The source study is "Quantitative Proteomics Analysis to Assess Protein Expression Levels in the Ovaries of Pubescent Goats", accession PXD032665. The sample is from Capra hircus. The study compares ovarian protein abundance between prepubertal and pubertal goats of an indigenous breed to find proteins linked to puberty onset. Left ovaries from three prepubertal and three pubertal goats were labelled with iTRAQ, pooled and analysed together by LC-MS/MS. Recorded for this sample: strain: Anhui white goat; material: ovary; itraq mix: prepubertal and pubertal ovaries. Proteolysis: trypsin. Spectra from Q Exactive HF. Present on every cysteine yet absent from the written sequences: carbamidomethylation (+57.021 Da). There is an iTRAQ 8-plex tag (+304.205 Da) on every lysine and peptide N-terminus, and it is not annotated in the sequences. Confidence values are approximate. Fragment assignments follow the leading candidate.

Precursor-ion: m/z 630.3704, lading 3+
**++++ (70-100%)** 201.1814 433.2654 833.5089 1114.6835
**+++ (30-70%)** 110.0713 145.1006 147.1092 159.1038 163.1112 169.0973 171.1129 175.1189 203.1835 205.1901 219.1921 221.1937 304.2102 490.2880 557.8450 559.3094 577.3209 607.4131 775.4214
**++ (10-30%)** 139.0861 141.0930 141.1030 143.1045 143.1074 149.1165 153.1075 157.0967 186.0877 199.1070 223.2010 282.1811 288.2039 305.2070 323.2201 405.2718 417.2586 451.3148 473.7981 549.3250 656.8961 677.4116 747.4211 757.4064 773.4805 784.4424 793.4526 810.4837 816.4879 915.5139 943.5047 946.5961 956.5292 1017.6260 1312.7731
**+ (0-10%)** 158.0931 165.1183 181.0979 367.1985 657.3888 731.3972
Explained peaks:
175.1189 → y1 +R
607.4131 → y2 +K
304.2102 → y2²⁺
833.5089 → y4 +PE
417.2586 → y4²⁺
946.5961 → y5 +L
473.7981 → y5²⁺
1017.6260 → y6 +A
1114.6835 → y7 +P
557.8450 → y7²⁺
1312.7731 → y9 +PT
656.8961 → y9²⁺
433.2654 → b1 +Q
490.2880 → b2 +G
577.3209 → b3 +S
775.4214 → b5 +PT
943.5047 → b7 +PA
158.0931 → y1-NH3
816.4879 → y4-NH3
559.3094 → b3-H2O
757.4064 → b5-H2O
405.2718 → a1
549.3250 → a3
747.4211 → a5
915.5139 → a7
141.1030 → PA-CO internal
169.0973 → PA internal
171.1129 → PT-CO internal
181.0979 → PT-H2O internal
199.1070 → PT internal
282.1811 → PAL internal
Suggested sequence: QGSPTPALPEKR, probability 0.99
Error: -5.2 ppm; Intensity explained: 56%